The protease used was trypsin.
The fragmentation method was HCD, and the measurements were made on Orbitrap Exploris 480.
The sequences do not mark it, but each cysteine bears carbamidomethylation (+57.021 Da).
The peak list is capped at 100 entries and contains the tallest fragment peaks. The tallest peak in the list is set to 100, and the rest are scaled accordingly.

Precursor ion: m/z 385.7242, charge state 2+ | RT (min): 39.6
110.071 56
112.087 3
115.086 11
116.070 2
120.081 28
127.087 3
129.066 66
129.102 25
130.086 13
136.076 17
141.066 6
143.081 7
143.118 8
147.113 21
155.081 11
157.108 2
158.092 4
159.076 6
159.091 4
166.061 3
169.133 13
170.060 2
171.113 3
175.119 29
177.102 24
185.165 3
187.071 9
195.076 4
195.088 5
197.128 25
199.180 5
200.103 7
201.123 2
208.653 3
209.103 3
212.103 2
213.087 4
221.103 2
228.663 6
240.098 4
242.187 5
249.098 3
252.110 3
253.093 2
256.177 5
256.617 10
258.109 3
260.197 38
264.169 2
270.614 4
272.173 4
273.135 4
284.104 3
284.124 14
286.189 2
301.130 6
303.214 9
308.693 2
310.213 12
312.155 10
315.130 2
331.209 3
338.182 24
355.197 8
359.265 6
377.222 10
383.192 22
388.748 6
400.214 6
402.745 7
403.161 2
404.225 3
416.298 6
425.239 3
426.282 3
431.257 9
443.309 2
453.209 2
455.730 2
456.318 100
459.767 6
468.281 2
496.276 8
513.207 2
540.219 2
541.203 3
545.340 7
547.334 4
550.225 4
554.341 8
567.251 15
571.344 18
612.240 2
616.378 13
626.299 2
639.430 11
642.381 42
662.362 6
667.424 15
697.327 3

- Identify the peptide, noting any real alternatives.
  {"GAADPVIK": "99%"}

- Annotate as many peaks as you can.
  456.318 -> y4 | 129.066 -> b2 | 642.381 -> y6 | 260.197 -> y2 | 129.102 -> y1-18 | 383.192 -> int ADPV | 147.113 -> y1 | 571.344 -> y5 | 284.124 -> int ADP | 130.086 -> y1-17 | 310.213 -> int PVI | 312.155 -> int DPV | 200.103 -> b3 | 228.663 -> y4(2+) | 359.265 -> y3 | 242.187 -> y2-18 | 425.239 -> int DPVI | 258.109 -> int AAD | 315.130 -> b4

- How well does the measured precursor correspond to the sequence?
  Using the theoretical m/z of 385.7240, one obtains an error of +0.6 ppm.

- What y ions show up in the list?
  y1, y2, y3, y4, y5 and y6.

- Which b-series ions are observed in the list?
  b2, b3 and b4.

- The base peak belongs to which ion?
  At m/z 456.318: y4, corresponding to the last 4 residues (PVIK), charge 1+.